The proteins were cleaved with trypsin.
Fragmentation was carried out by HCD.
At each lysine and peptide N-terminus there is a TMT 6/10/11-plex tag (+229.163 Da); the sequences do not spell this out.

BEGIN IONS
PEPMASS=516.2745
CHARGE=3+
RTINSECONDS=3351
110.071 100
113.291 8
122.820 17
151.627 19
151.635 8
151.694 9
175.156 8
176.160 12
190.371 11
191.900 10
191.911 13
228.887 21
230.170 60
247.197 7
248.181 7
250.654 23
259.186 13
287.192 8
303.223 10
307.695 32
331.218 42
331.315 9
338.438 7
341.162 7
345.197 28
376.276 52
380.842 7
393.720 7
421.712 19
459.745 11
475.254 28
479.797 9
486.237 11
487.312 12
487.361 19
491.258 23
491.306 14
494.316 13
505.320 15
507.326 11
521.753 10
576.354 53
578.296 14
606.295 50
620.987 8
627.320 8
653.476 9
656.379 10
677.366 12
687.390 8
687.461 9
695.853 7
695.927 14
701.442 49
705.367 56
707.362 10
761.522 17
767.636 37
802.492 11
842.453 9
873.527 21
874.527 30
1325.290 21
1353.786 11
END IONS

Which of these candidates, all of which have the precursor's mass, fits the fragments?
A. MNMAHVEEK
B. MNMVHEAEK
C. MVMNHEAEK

Select B (MNMVHEAEK). Matched fragment ions of the b and y series: 5 for A, 10 for B and 8 for C.

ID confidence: 99%
Labelled peaks: 110.071 is H immonium; 230.170 is whole tag; 705.367 is b4; 576.354 is y3; 376.276 is y1; 606.295 is b3; 475.254 is b2; 421.712 is b5(2+); 505.320 is y2; 578.296 is a3; 487.312 is y2-18; 677.366 is a4; 486.237 is b6(2+); 521.753 is b7(2+); 842.453 is y5; 687.390 is y4-18